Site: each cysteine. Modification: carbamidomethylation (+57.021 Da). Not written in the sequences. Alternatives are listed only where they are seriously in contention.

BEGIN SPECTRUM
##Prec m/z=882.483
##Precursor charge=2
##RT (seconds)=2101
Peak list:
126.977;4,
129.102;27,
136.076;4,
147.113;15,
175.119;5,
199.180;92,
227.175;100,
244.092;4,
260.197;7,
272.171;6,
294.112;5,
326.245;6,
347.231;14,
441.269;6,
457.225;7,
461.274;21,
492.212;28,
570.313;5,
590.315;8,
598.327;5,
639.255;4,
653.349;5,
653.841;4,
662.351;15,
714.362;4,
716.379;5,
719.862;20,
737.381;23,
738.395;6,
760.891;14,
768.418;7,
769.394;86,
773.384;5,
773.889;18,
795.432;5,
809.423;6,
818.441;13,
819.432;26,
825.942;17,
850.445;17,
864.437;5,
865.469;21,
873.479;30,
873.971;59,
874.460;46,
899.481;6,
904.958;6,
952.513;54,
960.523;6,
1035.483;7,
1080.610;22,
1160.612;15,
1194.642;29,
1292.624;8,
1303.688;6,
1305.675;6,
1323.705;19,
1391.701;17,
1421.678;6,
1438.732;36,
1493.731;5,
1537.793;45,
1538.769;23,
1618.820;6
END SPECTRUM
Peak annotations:
y1 +K	147.113
y2 +L	260.197
y3 +S	347.231
y4 +N	461.274
y5 +E	590.315
y6 +F	737.381
y7 +K	865.469
y8 +S	952.513
y9 +K	1080.610
y10 +N	1194.642
y11 +E	1323.705
y11^2	662.351
y12 +D	1438.732
y12^2	719.862
y13 +V	1537.793
y13^2	769.394
y14^2 +I	825.942
b2 +II	227.175
b3 +V	326.245
b4 +D	441.269
b5 +E	570.313
b8 +NKS	899.481
b11 +KFE	1303.688
b14^2 +NSL	809.423
y1-H2O	129.102
y11-H2O	1305.675
y11-H2O^2	653.349
y11-NH3^2	653.841
y12-NH3	1421.678
y13-NH3^2	760.891
b7-NH3	795.432
a2	199.180
precursor-H2O^2	873.479
precursor-NH3^2	873.971
internal EN	244.092
Matches:
* IIVDENKSKFENSLK, 0.99
Modified residues: none | Chemical formula: C78H130N20O26 | Theoretical neutral mass: 1762.9465 Da | Explained intensity: 73% | Source protein: Apolipophorins (100120378, A0A7M7G5E8) | Protein positions: 1334-1348 | Residues whose order the peaks leave open: none

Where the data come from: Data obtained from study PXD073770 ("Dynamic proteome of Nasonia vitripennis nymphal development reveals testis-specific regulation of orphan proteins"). Sample origin: Nasonia vitripennis. Digestion was done with trypsin. Data were collected on Q Exactive HF.